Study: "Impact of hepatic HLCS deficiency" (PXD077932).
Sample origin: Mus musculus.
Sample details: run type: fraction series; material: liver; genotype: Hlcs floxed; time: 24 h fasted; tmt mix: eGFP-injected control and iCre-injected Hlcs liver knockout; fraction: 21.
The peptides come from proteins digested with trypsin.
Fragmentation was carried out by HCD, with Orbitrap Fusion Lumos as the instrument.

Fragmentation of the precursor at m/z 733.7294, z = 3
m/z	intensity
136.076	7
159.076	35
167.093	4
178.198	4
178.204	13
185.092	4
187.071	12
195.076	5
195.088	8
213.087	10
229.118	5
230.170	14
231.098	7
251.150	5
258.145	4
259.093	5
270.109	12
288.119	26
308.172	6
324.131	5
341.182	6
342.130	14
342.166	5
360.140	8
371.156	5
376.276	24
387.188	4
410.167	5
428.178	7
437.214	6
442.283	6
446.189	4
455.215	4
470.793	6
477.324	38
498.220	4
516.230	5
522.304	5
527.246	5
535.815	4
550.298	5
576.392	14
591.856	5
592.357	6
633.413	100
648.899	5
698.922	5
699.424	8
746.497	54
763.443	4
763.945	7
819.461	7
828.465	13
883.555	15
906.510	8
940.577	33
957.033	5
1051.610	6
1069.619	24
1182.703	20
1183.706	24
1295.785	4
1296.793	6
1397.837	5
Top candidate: TGETGVEETILEGHLGVTK(+229.16)
Confidence: 0.99
Next best: none found
PTMs: a TMT 6/10/11-plex tag on K19; Chemical formula: C92[13C]4H160N23[15N]O34; Calculated mass: 2198.1633 Da; Mass error: +1.4 ppm; Explained intensity: 84%; Protein's organism: Mus musculus; Measured neutral mass: 2198.166 Da; Order not fixed by the main ion series: T1-G2, T4-G5, V6-E7
Marked peaks: [(633.413, "y(4)"), (746.497, "y(5)"), (477.324, "y(2)"), (159.076, "b(2)"), (940.577, "y(7)"), (288.119, "b(3)"), (376.276, "y(1)"), (1069.619, "y(8)"), (1183.706, "y(9)+i"), (1182.703, "y(9)"), (883.555, "y(6)"), (576.392, "y(3)"), (230.170, "whole tag"), (342.130, "int(EET-H2O)"), (270.109, "b(3)-H2O"), (187.071, "int(GE)"), (213.087, "int(ET-H2O)"), (360.140, "int(EET)"), (195.088, "int(GH)"), (699.424, "y(11)²⁺+i"), (428.178, "b(5)-H2O"), (763.945, "y(12)²⁺+i"), (231.098, "int(ET)"), (592.357, "y(9)²⁺+i"), (442.283, "y(6)²⁺"), (437.214, "int(LEGH)"), (308.172, "int(GHL)"), (470.793, "y(7)²⁺"), (1051.610, "y(8)-H2O"), (1296.793, "y(10)+i"), (324.131, "int(EGH)"), (259.093, "int(EE)"), (251.150, "int(HL)"), (698.922, "y(11)²⁺"), (591.856, "y(9)²⁺"), (527.246, "b(6)-H2O"), (371.156, "b(4)-H2O"), (229.118, "int(VE)"), (258.145, "int(TGV)"), (763.443, "y(12)²⁺"), (446.189, "b(5)"), (387.188, "int(ETGV)"), (167.093, "int(GH-CO)"), (1295.785, "y(10)")]